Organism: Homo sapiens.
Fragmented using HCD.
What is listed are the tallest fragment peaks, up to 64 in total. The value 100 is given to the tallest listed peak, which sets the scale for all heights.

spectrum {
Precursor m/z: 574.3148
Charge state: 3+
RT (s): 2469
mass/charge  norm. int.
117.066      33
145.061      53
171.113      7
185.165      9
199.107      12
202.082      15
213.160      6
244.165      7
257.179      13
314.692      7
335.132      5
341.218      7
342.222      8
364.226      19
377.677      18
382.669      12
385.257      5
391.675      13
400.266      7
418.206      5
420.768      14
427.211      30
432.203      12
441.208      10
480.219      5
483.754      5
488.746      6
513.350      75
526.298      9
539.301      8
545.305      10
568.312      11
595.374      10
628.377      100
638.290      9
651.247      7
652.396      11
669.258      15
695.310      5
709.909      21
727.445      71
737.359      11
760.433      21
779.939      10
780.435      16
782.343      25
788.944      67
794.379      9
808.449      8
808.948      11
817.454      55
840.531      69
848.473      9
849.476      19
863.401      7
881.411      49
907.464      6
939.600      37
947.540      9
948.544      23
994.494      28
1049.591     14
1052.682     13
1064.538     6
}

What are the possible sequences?
SGGTDNHLVLVDLRPK
Confidence in the match: 99%

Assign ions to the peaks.
y5 628.377, y4 513.350, y6 727.445, y7 840.531, y14++ 788.944, y15++ 817.454, b2 145.061, b9 881.411, y8 939.600, a2 117.066, b10 994.494, b8 782.343, y12++ 709.909, y13++ 760.433, y6++ 364.226, y14-NH3++ 780.435, b3 202.082, b7 669.258, y7++ 420.768, y9 1052.682, y4++ 257.179, b8++ 391.675, b8-H2O++ 382.669, b9-H2O++ 432.203, y11++ 652.396, precursor-H2O+++ 568.312, y15-NH3++ 808.948, y10++ 595.374, b9++ 441.208, y14-H2O++ 779.939, y15+++ 545.305, internal LV-CO 185.165, y14+++ 526.298, y15-H2O++ 808.449, y2 244.165, y3 400.266, y5++ 314.692, b9-H2O 863.401, b7-H2O 651.247, b10-H2O++ 488.746, internal LV 213.160, b7++ 335.132, internal DNHL 480.219